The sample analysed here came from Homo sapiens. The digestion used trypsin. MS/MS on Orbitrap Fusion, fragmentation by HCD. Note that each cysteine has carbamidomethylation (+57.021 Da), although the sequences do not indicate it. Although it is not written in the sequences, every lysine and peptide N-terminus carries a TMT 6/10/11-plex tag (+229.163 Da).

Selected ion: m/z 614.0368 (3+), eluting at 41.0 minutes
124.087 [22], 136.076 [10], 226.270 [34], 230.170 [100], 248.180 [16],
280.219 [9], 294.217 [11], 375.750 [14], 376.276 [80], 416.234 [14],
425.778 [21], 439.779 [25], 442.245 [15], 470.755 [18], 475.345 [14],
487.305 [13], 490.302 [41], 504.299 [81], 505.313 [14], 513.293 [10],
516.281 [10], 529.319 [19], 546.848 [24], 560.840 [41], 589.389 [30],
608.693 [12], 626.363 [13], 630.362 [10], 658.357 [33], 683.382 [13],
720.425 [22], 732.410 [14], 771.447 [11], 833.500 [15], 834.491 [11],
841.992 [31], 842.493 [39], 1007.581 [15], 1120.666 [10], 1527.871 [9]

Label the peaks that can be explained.
- y1, 376.276
- y2, 475.345
- y3, 589.389
- y4, 720.425
- y5, 833.500
- b1++, 294.217
- b2++, 375.750
- b3++, 439.779
- b4, 1007.581
- b4++, 504.299
- b5, 1120.666
- b5++, 560.840
- b6++, 626.363
- b7++, 683.382
- imm Y, 136.076
- intact tag, 230.170

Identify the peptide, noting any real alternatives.
  KYQELMNVK: confident, 99%

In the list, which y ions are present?
y1, y2, y3, y4 and y5.

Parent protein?
Keratin, type II cytoskeletal 80 (KRT80, Q6KB66), residues 365 to 373.